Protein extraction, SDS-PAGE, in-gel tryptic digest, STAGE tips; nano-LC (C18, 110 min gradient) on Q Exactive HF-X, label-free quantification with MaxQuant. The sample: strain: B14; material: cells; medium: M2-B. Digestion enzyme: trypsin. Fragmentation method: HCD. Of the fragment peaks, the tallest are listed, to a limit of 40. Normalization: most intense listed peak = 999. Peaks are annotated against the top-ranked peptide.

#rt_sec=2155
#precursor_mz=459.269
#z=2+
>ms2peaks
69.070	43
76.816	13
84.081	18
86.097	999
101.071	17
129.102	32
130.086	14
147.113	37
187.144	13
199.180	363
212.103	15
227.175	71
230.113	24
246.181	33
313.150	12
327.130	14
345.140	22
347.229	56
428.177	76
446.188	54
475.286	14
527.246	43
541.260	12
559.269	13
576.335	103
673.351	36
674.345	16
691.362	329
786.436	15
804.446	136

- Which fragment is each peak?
  y1 = 147.113, y2 = 246.181, y3 = 347.229, y4 = 475.286, y5 = 576.335, y6 = 691.362, y7 = 804.446, b2 = 227.175, y1-H2O = 129.102, y1-NH3 = 130.086, y6-H2O = 673.351, y7-H2O = 786.436, a2 = 199.180, internal TQ-H2O = 212.103, internal TQ = 230.113, internal DTQ-H2O = 327.130, internal DTQ = 345.140, internal DTQT = 446.188, imm K-NH3 = 84.081, imm L/I = 86.097, imm Q = 101.071

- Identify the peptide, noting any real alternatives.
  ILDTQTVK
Certainty: secure, 99%

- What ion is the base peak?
  That peak, m/z 86.097, is imm L/I: the immonium ion of leucine or isoleucine.